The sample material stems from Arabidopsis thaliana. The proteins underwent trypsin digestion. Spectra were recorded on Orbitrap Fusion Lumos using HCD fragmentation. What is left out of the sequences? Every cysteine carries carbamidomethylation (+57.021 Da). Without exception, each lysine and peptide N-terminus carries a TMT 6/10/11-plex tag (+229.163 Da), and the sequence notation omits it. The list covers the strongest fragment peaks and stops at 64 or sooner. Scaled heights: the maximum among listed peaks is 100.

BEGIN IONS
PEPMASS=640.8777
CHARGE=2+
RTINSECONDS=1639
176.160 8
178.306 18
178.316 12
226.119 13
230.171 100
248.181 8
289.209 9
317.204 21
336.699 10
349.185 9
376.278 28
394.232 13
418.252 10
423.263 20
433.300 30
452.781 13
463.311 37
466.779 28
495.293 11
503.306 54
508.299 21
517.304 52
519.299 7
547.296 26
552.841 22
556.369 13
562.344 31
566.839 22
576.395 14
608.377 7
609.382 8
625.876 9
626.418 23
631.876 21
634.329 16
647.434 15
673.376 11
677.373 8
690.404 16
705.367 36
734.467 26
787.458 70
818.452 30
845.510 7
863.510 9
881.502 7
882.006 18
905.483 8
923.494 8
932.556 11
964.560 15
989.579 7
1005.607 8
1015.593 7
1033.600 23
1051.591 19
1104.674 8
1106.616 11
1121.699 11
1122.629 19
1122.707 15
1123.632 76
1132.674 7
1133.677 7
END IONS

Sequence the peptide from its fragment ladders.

In neutral form, the 2+ precursor at m/z 640.8777 has a mass of 1279.741 Da.

y series, read from the C-terminus, starting from water plus a proton (19.018):
y1 376.278: +357.260 = K(+229.16)
y2 463.311: +87.033 = S
y3 576.395: +113.084 = L/I
y4 647.434: +71.039 = A
y5 734.467: +87.033 = S
y6 863.510: +129.043 = E
y7 964.560: +101.050 = T
The whole peptide (MH+) lies 316.19 above the last y ion, matching S with the terminal +229.16

Starting from a proton (1.007), the b series reads from the N-terminus:
b1 317.204: +316.197 = S with the terminal +229.16
b2 418.252: +101.048 = T
b3 547.296: +129.044 = E
b4 634.329: +87.033 = S
b5 705.367: +71.038 = A
b6 818.452: +113.085 = L/I
b7 905.483: +87.031 = S
From the last b ion to the whole peptide (MH+ - H2O): 357.25 = K(+229.16)

Record: peptide STESAISK, matched; mass 1279.739 Da, calculated. The mass differences alone cannot distinguish L from I.

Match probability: 99%
What each peak is: intact tag at 230.171, y2 at 463.311, b5 at 705.367, b6 at 818.452, y1 at 376.278, y5 at 734.467, b3 at 547.296, prec-H2O++ at 631.876, b1 at 317.204, b4 at 634.329, y4 at 647.434, y7 at 964.560, y3 at 576.395, b2 at 418.252, a1 at 289.209, y6 at 863.510, b7 at 905.483, a5 at 677.373, a3 at 519.299